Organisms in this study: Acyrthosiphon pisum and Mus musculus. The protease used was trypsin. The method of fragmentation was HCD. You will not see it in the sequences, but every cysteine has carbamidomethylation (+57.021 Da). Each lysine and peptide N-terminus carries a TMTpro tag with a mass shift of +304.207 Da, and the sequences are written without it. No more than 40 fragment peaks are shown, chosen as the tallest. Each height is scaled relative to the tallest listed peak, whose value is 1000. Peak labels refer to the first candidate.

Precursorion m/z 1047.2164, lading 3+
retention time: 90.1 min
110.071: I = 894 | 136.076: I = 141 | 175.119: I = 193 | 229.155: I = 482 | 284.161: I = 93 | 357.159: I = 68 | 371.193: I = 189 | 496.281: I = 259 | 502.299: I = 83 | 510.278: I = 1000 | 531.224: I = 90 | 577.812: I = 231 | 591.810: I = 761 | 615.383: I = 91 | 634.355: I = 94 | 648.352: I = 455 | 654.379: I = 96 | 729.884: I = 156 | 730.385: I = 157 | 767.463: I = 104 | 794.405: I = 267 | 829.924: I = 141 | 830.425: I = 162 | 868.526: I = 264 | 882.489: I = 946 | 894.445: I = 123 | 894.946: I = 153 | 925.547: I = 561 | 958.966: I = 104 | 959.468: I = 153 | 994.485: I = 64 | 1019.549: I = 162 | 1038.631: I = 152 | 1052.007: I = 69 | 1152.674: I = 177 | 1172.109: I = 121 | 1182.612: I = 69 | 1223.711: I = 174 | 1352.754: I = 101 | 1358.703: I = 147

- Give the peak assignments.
  immonium H 110.07; immonium Y 136.08; y1 175.12; y4 502.30; b6++ 510.28; b7++ 591.81; y5 615.38; b8++ 648.35; b3 654.38; b9++ 729.88; b9++ 13C 730.39; b4 767.46; b10++ 794.41; b11++ 829.92; b11++ 13C 830.43; y8 868.53; b5 882.49; b12++ 894.45; b12++ 13C 894.95; y9 925.55; b13++ 958.97; b13++ 13C 959.47; b14++ 994.49; b6 1019.55; y10 1038.63; y11 1152.67; b7 1182.61; y12 1223.71; y13 1352.75

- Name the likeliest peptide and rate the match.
  FTTLDHYIYEAEEANLGPGVIVVER
Confidence in the match: 99%

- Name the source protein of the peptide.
  Laminin subunit beta-1 (Lamb1, P02469, Mus musculus), residues 549 to 573.

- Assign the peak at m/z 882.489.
  The peak at m/z 882.489 comes from b5, that is, the first 5 residues (FTTLD), charge 1+.

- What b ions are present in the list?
  b3, b4, b5, b6, b7, b8, b9, b10, b11, b12, b13 and b14.

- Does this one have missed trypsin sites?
  Missed cleavages: none.